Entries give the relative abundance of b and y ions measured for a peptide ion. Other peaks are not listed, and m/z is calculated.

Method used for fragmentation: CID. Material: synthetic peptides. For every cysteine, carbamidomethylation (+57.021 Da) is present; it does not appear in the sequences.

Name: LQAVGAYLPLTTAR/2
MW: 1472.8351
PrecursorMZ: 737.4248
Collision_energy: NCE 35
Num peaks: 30
242.15 167 b2+
246.16 10 y2+
313.19 266 b3+
347.20 34 y3+
386.24 5 y7++
412.26 202 b4+
448.25 46 y4+
467.77 3 y8++
469.28 50 b5+
503.29 1 y9++
540.31 169 b6+
561.34 17 y5+
581.33 7 y11++
616.85 37 y12++
658.39 999 y6+
680.88 42 y13++
703.38 223 b7+
771.47 550 y7+
816.46 415 b8+
913.51 8 b9+
934.54 639 y8+
1005.57 215 y9+
1026.60 28 b10+
1062.59 965 y10+
1127.65 29 b11+
1161.66 229 y11+
1228.69 10 b12+
1232.70 298 y12+
1299.73 12 b13+
1360.76 1 y13+

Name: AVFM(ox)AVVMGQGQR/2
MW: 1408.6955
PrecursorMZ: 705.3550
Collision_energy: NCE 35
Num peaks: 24
303.18 50 y2+
318.18 65 b3+
360.20 262 y3+
388.20 23 y7++
465.22 90 b4+
473.25 43 y9++
488.26 200 y4+
536.25 148 b5+
545.28 999 y5+
620.30 105 y11++
635.32 458 b6+
669.84 237 y12++
676.32 754 y6+
734.39 375 b7+
775.39 531 y7+
865.43 308 b8+
874.46 185 y8+
922.45 99 b9+
945.49 105 y9+
1050.51 115 b10+
1092.53 36 y10+
1107.53 32 b11+
1235.59 23 b12+
1239.60 10 y11+

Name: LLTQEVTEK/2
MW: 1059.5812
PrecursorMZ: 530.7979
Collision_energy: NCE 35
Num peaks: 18
227.18 203 b2+
276.16 19 y2+
303.16 1 y5++
328.22 52 b3+
367.19 2 y6++
377.20 130 y3+
417.71 257 y7++
456.28 21 b4+
474.26 30 y8++
476.27 62 y4+
585.32 21 b5+
605.31 96 y5+
684.39 67 b6+
733.37 112 y6+
785.44 15 b7+
834.42 999 y7+
914.48 25 b8+
947.50 30 y8+

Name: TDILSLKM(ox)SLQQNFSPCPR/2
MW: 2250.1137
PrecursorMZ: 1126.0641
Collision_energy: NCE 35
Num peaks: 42
330.17 22 b3+
432.20 38 y3+
443.25 32 b4+
529.26 410 y4+
530.28 142 b5+
567.26 24 y9++
616.29 539 y5+
623.80 31 y10++
623.84 31 b11++
643.37 108 b6+
740.84 37 y12++
744.89 35 b13++
763.36 387 y6+
771.46 87 b7+
804.88 184 y13++
861.43 135 y14++
861.94 135 b15++
877.40 509 y7+
904.94 299 y15++
910.47 61 b16++
918.50 174 b8+
961.48 198 y16++
990.48 70 b17++
1005.46 678 y8+
1005.53 678 b9+
1018.03 999 y17++
1118.61 40 b10+
1133.52 332 y9+
1246.60 383 y10+
1246.67 383 b11+
1333.63 704 y11+
1374.73 146 b12+
1480.67 711 y12+
1488.77 193 b13+
1608.76 481 y13+
1635.84 184 b14+
1721.85 100 y14+
1722.87 338 b15+
1808.88 98 y15+
1819.93 12 b16+
1921.96 8 y16+
1979.96 54 b17+